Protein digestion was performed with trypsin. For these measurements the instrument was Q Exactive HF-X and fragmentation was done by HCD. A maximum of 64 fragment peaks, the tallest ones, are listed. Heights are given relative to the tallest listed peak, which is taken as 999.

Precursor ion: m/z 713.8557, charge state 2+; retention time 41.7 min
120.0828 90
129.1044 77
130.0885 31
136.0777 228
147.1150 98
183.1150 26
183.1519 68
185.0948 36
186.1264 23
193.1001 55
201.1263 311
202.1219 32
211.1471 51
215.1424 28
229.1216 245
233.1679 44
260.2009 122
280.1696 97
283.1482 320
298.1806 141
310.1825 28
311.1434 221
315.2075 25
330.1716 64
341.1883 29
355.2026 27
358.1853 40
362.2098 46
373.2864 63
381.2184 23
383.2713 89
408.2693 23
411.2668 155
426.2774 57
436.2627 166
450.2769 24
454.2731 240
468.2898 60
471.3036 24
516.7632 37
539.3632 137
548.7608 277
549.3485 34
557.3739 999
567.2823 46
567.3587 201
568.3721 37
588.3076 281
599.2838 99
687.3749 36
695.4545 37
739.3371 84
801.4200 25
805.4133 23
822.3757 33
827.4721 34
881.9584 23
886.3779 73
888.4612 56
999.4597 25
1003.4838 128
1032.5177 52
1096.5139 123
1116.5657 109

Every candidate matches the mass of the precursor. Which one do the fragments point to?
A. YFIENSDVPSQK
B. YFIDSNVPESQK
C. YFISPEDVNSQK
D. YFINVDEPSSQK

Answer: B (YFIDSNVPESQK).

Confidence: 99%
Assigned peaks: [(147.1150, "y1"), (362.2098, "y3"), (588.3076, "y5"), (687.3749, "y6"), (801.4200, "y7"), (888.4612, "y8"), (1003.4838, "y9"), (1116.5657, "y10"), (311.1434, "b2"), (129.1044, "y1-H2O"), (130.0885, "y1-NH3"), (822.3757, "b7-NH3"), (283.1482, "a2"), (120.0828, "imm F"), (136.0777, "imm Y")]